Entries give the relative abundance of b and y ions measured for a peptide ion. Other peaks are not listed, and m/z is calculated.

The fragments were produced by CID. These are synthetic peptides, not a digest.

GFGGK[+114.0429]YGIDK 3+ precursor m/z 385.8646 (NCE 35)
205.097 / 110 [b2]
262.140 / 30 [y2]
281.143 / 20 [b5^2]
298.158 / 20 [y5^2]
362.674 / 60 [b6^2]
375.224 / 20 [y3]
419.227 / 40 [y6^2]
432.245 / 90 [y4]
447.738 / 70 [y7^2]
476.248 / 1000 [y8^2]
561.278 / 10 [b5]
595.309 / 50 [y5]

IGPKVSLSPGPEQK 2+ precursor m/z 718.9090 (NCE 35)
275.171 / 60 [y2]
396.261 / 110 [b4]
468.779 / 20 [b10^2]
471.748 / 10 [y9^2]
495.329 / 210 [b5]
501.267 / 110 [y4]
521.282 / 10 [y10^2]
558.288 / 100 [y5]
582.361 / 140 [b6]
585.330 / 70 [y11^2]
633.856 / 790 [y12^2]
645.856 / 60 [b13^2]
655.341 / 1000 [y6]
662.367 / 450 [y13^2]
695.445 / 330 [b7]
742.373 / 420 [y7]
782.477 / 720 [b8]
855.457 / 160 [y8]
879.530 / 30 [b9]
936.551 / 120 [b10]
942.489 / 1000 [y9]
1033.604 / 10 [b11]
1041.557 / 450 [y10]
1162.647 / 230 [b12]
1169.652 / 40 [y11]
1266.705 / 20 [y12]
1290.705 / 60 [b13]

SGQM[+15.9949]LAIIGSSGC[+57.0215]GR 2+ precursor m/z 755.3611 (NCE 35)
232.140 / 10 [y2]
392.171 / 30 [y3]
420.155 / 40 [b4]
449.193 / 130 [y4]
533.239 / 80 [b5]
536.225 / 150 [y5]
604.276 / 190 [b6]
619.305 / 20 [y12^2]
623.257 / 250 [y6]
680.278 / 1000 [y7]
683.334 / 40 [y13^2]
717.360 / 390 [b7]
793.362 / 720 [y8]
830.444 / 530 [b8]
887.466 / 380 [b9]
906.446 / 360 [y9]
974.498 / 90 [b10]
977.483 / 270 [y10]
1061.530 / 50 [b11]
1090.567 / 80 [y11]
1118.551 / 20 [b12]
1237.603 / 30 [y12]
1278.582 / 30 [b13]
1335.603 / 30 [b14]

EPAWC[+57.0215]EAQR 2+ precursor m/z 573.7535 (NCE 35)
175.119 / 60 [y1]
252.132 / 20 [y4^2]
298.140 / 10 [b3]
303.178 / 160 [y2]
332.148 / 20 [y5^2]
374.215 / 230 [y3]
425.187 / 400 [y6^2]
460.706 / 360 [y7^2]
484.219 / 50 [b4]
503.257 / 360 [y4]
509.232 / 70 [y8^2]
644.250 / 20 [b5]
663.288 / 1000 [y5]
773.292 / 10 [b6]
844.329 / 20 [b7]
849.367 / 60 [y6]
920.404 / 50 [y7]
972.388 / 20 [b8]
1017.457 / 10 [y8]

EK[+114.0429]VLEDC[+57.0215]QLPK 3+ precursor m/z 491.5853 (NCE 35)
147.113 / 40 [y1]
243.158 / 80 [y4^2]
244.166 / 1000 [y2]
292.674 / 20 [b4^2]
323.173 / 100 [y5^2]
357.250 / 230 [y3]
372.188 / 70 [b2]
380.687 / 460 [y6^2]
414.709 / 140 [b6^2]
445.208 / 250 [y7^2]
471.256 / 60 [b3]
485.308 / 240 [y4]
501.750 / 100 [y8^2]
551.284 / 110 [y9^2]
558.753 / 110 [b8^2]
584.340 / 50 [b4]
615.295 / 340 [b9^2]
645.339 / 220 [y5]
663.822 / 50 [b10^2]
713.383 / 60 [b5]
760.366 / 420 [y6]
828.410 / 20 [b6]
889.408 / 90 [y7]

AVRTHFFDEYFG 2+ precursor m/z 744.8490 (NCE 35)
223.108 / 10 [y2]
327.214 / 10 [b3]
356.698 / 10 [b6^2]
386.171 / 30 [y3]
428.262 / 10 [b4]
430.232 / 20 [b7^2]
487.746 / 210 [b8^2]
515.214 / 10 [y4]
552.267 / 420 [b9^2]
565.320 / 100 [b5]
581.746 / 20 [y9^2]
630.241 / 90 [y5]
633.799 / 1000 [b10^2]
659.796 / 20 [y10^2]
707.333 / 700 [b11^2]
709.330 / 30 [y11^2]
712.389 / 130 [b6]
777.309 / 20 [y6]
859.457 / 100 [b7]
924.377 / 20 [y7]
974.484 / 100 [b8]
1103.527 / 110 [b9]
1162.484 / 20 [y9]
1266.590 / 80 [b10]

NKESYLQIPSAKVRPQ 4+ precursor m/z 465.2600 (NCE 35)
147.076 / 10 [y1]
243.145 / 30 [b2]
294.843 / 10 [y8^3]
311.645 / 30 [b5^2]
332.538 / 20 [y9^3]
368.187 / 310 [b6^2]
375.224 / 120 [y10^3]
412.919 / 280 [y11^3]
432.217 / 130 [b7^2]
441.761 / 170 [y8^2]
453.914 / 30 [b12^3]
459.220 / 50 [b4]
488.759 / 40 [b8^2]
498.303 / 490 [y9^2]
499.299 / 40 [y4]
539.298 / 30 [y14^3]
562.333 / 1000 [y10^2]
571.321 / 30 [b15^3]
581.997 / 30 [y15^3]
618.875 / 210 [y11^2]
622.283 / 320 [b5]
735.367 / 50 [b6]

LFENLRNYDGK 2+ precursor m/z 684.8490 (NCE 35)
204.134 / 143 [y2]
261.160 / 48 [b2]
298.637 / 24 [y5^2]
319.161 / 48 [y3]
376.688 / 12 [y6^2]
390.202 / 24 [b3]
444.240 / 107 [b7^2]
482.225 / 60 [y4]
490.251 / 83 [y8^2]
504.245 / 24 [b4]
554.773 / 155 [y9^2]
583.285 / 24 [b9^2]
596.267 / 131 [y5]
611.796 / 60 [b10^2]
617.329 / 24 [b5]
628.307 / 417 [y10^2]
752.369 / 95 [y6]
773.430 / 95 [b6]
865.453 / 71 [y7]
887.473 / 60 [b7]
979.496 / 119 [y8]
1050.537 / 119 [b8]
1108.538 / 155 [y9]
1165.564 / 1000 [b9]
1222.585 / 226 [b10]

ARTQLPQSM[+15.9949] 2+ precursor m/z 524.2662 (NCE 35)
166.053 / 40 [y1]
228.146 / 30 [b2]
253.085 / 100 [y2]
381.144 / 10 [y3]
441.743 / 20 [b8^2]
457.252 / 80 [b4]
478.197 / 950 [y4]
570.336 / 1000 [b5]
591.281 / 70 [y5]
667.389 / 20 [b6]
795.447 / 160 [b7]
820.387 / 70 [y7]
882.479 / 70 [b8]